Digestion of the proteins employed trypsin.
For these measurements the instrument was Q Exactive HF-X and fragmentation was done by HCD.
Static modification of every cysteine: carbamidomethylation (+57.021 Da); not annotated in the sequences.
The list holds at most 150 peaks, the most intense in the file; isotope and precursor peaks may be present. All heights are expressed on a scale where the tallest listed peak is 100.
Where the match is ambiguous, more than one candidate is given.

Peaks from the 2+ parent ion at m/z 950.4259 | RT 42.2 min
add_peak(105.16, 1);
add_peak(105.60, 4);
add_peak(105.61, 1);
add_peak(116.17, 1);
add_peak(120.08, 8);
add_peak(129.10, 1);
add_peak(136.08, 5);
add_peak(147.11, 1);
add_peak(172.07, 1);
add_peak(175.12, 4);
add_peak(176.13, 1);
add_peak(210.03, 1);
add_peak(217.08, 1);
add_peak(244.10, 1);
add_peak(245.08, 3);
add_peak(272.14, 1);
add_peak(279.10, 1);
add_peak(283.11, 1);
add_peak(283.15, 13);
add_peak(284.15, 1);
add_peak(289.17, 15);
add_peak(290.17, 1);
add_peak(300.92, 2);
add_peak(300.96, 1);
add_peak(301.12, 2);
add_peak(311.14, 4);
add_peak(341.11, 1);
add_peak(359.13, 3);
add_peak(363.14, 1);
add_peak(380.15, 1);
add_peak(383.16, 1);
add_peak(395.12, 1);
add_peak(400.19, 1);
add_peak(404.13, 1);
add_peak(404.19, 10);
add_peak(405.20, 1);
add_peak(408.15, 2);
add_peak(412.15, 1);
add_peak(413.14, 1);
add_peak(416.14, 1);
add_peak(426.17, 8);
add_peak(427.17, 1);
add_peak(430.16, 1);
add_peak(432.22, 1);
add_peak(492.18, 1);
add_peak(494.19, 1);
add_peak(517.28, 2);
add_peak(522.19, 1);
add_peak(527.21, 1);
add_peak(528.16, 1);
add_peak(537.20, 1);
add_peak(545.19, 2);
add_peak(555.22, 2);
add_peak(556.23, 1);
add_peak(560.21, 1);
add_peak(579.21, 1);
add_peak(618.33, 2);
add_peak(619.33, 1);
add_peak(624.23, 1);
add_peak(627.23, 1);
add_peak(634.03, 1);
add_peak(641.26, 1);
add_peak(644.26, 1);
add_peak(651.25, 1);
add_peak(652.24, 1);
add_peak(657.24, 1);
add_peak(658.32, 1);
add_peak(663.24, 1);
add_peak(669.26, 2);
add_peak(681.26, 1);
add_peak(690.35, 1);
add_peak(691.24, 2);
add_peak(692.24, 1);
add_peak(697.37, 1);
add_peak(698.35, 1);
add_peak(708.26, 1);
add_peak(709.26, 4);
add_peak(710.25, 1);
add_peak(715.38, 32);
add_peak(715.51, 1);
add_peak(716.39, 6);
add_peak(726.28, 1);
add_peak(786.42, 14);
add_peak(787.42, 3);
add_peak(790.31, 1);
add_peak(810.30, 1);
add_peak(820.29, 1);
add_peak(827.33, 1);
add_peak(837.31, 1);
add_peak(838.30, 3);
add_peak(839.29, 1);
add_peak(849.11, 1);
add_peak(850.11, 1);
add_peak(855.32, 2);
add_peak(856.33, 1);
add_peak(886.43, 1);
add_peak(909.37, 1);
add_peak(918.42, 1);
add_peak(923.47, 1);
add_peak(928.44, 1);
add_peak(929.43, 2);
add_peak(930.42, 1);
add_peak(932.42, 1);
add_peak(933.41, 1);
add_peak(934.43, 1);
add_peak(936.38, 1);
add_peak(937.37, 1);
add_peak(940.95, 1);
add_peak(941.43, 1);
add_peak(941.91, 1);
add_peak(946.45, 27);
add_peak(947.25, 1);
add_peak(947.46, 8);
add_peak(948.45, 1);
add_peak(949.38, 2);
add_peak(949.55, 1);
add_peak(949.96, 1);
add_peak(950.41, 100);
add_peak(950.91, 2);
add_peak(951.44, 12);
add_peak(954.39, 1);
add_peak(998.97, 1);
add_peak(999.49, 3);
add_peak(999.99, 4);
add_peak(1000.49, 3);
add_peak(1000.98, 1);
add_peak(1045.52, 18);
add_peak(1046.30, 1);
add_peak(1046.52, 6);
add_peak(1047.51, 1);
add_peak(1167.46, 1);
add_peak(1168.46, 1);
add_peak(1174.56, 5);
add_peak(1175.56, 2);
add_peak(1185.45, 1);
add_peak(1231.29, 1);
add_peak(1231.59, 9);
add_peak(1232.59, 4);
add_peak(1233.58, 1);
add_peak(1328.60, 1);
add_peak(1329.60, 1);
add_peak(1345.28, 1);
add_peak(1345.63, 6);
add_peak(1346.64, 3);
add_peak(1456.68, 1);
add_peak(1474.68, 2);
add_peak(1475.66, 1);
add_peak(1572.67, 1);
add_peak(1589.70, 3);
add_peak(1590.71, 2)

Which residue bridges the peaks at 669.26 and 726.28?
They sit 57.02 apart, and that matches glycine (G) (residue mass 57.02).

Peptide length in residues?
Residue count: 16.

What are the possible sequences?
FYDENGEVCAPTIDNR
Confidence in the match: very strong, 99%

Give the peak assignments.
175.12  y1 +R
289.17  y2 +N
404.19  y3 +D
517.28  y4 +I
618.33  y5 +T
715.38  y6 +P
786.42  y7 +A
946.45  y8 +C
1045.52  y9 +V
1174.56  y10 +E
1231.59  y11 +G
1345.63  y12 +N
1474.68  y13 +E
1589.70  y14 +D
311.14  b2 +FY
426.17  b3 +D
555.22  b4 +E
669.26  b5 +N
726.28  b6 +G
954.39  b8 +EV
272.14  y2-NH3
697.37  y6-H2O
698.35  y6-NH3
928.44  y8-H2O
929.43  y8-NH3
1328.60  y12-NH3
1456.68  y13-H2O
1572.67  y14-NH3
537.20  b4-H2O
651.25  b5-H2O
652.24  b5-NH3
709.26  b6-NH3
837.31  b7-H2O
838.30  b7-NH3
936.38  b8-H2O
937.37  b8-NH3
1167.46  b10-H2O
283.15  a2
641.26  a5
941.91  precursor-NH3 2+
172.07  int NG
217.08  int DE-CO
244.10  int EN
245.08  int DE
279.10  int YD
301.12  int ENG
341.11  int DEN-H2O
359.13  int DEN
400.19  int NGEV
408.15  int YDE
416.14  int DENG
430.16  int ENGE
522.19  int YDEN
120.08  immonium F
136.08  immonium Y
176.13  y1 isotope
284.15  a2 isotope
290.17  y2 isotope
405.20  y3 isotope
427.17  b3 isotope
619.33  y5 isotope
716.39  y6 isotope
787.42  y7 isotope
947.46  y8 isotope
1046.52  y9 isotope
1168.46  b10-H2O isotope
1175.56  y10 isotope
1232.59  y11 isotope
1329.60  y12-NH3 isotope
1346.64  y12 isotope
1590.71  y14 isotope